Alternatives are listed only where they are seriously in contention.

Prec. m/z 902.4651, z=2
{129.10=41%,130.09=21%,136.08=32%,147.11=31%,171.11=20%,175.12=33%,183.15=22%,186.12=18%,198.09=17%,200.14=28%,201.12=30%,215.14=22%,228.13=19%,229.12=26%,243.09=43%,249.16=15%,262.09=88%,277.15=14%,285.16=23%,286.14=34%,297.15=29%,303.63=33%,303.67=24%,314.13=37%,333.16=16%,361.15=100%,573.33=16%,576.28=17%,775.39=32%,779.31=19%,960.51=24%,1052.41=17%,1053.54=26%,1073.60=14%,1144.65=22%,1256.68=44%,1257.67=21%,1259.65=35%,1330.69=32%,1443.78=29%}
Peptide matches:
#1 M[Oxidation]NVLADALK[Carbamidomethyl]SINNAEK (90%)
Mods: oxidation on M1 and carbamidomethylation on K9; Explained intensity: 44%; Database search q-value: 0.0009; Source protein: Small ribosomal subunit protein uS8 (RPS15A, P62244); Neutral mass: 1802.916 Da; Order not fixed by the main ion series: M1-N2, D6-A7, S10-E15
Ions assigned: {"147.11": "y1", "775.39": "y7", "960.51": "y8", "1073.60": "y9", "1259.65": "y11", "1330.69": "y12", "1443.78": "y13", "262.09": "b2", "361.15": "b3", "129.10": "y1-H2O", "130.09": "y1-NH3", "198.09": "b2-CH4SO", "297.15": "b3-CH4SO", "333.16": "a3"}

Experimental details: The study covers Caenorhabditis elegans and Homo sapiens. Proteins were cut into peptides with trypsin. Instrument: Q Exactive HF (fragmentation by HCD).